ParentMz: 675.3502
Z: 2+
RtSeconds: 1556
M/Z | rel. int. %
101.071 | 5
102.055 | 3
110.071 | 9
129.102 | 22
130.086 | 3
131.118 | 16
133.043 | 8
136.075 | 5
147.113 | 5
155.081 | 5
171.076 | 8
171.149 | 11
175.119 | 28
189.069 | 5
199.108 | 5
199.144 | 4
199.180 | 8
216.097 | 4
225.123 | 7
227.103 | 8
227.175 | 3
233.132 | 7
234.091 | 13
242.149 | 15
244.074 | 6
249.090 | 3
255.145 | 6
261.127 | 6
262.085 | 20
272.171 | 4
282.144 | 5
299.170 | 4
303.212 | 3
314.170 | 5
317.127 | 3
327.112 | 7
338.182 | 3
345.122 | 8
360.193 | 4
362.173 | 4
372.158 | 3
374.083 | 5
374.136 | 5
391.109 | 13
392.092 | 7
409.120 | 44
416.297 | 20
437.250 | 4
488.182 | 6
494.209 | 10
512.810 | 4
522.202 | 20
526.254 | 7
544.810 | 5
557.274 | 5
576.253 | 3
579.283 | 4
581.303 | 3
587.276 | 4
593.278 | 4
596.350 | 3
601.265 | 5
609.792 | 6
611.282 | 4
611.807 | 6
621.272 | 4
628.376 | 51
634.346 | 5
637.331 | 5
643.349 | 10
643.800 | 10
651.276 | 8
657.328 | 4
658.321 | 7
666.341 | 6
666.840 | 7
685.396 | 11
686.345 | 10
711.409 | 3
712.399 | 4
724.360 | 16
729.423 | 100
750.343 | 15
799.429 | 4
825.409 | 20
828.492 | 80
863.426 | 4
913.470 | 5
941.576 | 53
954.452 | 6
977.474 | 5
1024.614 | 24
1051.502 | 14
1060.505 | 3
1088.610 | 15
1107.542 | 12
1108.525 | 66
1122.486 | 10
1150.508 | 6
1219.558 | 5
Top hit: C[Carbamidomethyl]TM[Oxidation]LVTPDLKR
Confidence in the match: confident
Formula: C56H100N16O18S2
Calculated mass: 1348.6843 Da
Precursor error: +1.2 ppm
Intensity explained: 55%
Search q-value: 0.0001
From protein: Myomesin-2 (MYOM2, P54296)
Position in protein: 299-309
Organism: Homo sapiens
Order not shown by the fragments: C1-T2, P7-D8
Fragment matches: 133.043 (a1); 175.119 (y1); 199.108 (int(TP)); 233.132 (int(M[Oxidation]L-CO)); 234.091 (a2); 244.074 (b2-H2O); 249.090 (int(TM[Oxidation])); 261.127 (int(M[Oxidation]L)); 262.085 (b2); 303.212 (y2); 345.122 (b3-CH4SO); 360.193 (int(M[Oxidation]LV)); 362.173 (int(TM[Oxidation]L)); 391.109 (b3-H2O); 409.120 (b3); 416.297 (y3); 494.209 (a4); 512.810 (y9-CH4SO^2); 522.202 (b4); 544.810 (y9^2); 557.274 (b5-CH4SO); 579.283 (b10-H2O^2); 593.278 (a5); 621.272 (b5); 628.376 (y5); 643.349 (prec-CH4SO^2); 658.321 (b6-CH4SO); 666.341 (prec-H2O^2); 666.840 (prec-NH3^2); 711.409 (y6-H2O); 712.399 (y6-NH3); 729.423 (y6); 828.492 (y7); 941.576 (y8); 1024.614 (y9-CH4SO); 1088.610 (y9)

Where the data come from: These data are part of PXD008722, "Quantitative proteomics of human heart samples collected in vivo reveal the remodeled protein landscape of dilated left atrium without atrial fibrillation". The sample is from Homo sapiens. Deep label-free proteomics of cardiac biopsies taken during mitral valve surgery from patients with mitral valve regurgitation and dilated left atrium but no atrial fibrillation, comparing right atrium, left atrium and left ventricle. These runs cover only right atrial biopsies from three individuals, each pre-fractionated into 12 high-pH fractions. The sample: material: right atrium biopsy; clinical group: mitral valve regurgitation; fraction: 12. Peptides were produced with trypsin as the protease. Spectra were acquired by HCD fragmentation; the instrument was Q Exactive.